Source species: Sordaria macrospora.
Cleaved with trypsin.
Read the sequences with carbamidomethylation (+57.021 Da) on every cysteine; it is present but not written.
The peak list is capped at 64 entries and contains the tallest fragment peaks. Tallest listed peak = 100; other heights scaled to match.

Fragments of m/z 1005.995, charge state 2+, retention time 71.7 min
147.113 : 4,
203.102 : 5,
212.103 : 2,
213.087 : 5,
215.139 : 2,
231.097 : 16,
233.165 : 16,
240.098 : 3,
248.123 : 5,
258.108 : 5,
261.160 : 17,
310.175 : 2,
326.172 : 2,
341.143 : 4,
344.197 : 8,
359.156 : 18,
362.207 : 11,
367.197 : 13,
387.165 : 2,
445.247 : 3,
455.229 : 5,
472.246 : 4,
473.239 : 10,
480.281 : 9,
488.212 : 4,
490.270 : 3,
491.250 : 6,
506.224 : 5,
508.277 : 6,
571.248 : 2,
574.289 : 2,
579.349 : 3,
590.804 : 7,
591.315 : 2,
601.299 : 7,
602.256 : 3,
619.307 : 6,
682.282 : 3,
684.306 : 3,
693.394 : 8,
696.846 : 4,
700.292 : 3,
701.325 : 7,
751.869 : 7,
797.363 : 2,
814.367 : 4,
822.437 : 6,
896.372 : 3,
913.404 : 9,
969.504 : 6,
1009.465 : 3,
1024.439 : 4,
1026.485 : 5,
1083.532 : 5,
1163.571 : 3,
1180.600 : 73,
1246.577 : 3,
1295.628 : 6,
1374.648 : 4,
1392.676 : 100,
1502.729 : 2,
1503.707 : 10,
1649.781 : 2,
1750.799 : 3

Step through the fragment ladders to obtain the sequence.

The precursor, m/z 1005.995 with charge state 2+, has neutral mass 2009.975 Da.

y series, read from the C-terminus, beginning at water plus a proton (19.018):
y1 147.113: +128.095 = K
y2 310.175: +163.062 = Y
y3 367.197: +57.022 = G
y4 480.281: +113.084 = L/I
y5 579.349: +99.068 = V
y6 693.394: +114.045 = N
y7 822.437: +129.043 = E
y8 969.504: +147.067 = F
y10 1180.600: +211.096 = perhaps N + P (order unknown)
y11 1295.628: +115.028 = D
y12 1392.676: +97.048 = P
y14 1649.781: +257.105 = perhaps A + W, or E + Q (order unknown)
From the end of the y ladder to the whole peptide (MH+): 361.20 = unidentified residues

For the b series, read from the N-terminus and start from a proton (1.007):
b2 261.160: +260.153 = perhaps F + L/I (order unknown)
b3 362.207: +101.047 = T
b4 491.250: +129.043 = E
b5 619.307: +128.057 = Q

Reading, N- to C-terminus: [gap 260.153]TEQPD[gap 211.096]FENVLGYK (unresolved stretches are given as masses). Leu and Ile weigh the same, so both are written L.

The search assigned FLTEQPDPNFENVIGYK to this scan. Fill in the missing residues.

260.153 = FL (calculated 260.152)
211.096 = PN (calculated 211.096)
Whole peptide: calculated 2009.973 Da, measured 2009.975.

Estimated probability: 99%
Matched peaks: 147.113 is y(1); 203.102 is internal TE-CO; 212.103 is internal PN; 213.087 is internal PD; 215.139 is internal LT; 231.097 is internal TE; 233.165 is a(2); 240.098 is internal EQ-H2O; 258.108 is internal EQ; 261.160 is b(2); 310.175 is y(2); 341.143 is internal QPD; 344.197 is b(3)-H2O; 359.156 is internal TEQ; 362.207 is b(3); 367.197 is y(3); 473.239 is b(4)-H2O; 480.281 is y(4); 488.212 is internal PNFE; 491.250 is b(4); 571.248 is internal PDPNF; 579.349 is y(5); 590.804 is y(10)²⁺; 591.315 is a(5); 601.299 is b(5)-H2O; 602.256 is internal PNFEN; 619.307 is b(5); 693.394 is y(6); 696.846 is y(12)²⁺; 700.292 is internal PDPNFE; 701.325 is internal PNFENV; 751.869 is y(13)-H2O²⁺; 814.367 is b(7)-NH3; 822.437 is y(7); 969.504 is y(8); 1163.571 is y(10)-NH3; 1180.600 is y(10); 1295.628 is y(11); 1392.676 is y(12); 1502.729 is y(13)-H2O; 1503.707 is y(13)-NH3; 1649.781 is y(14)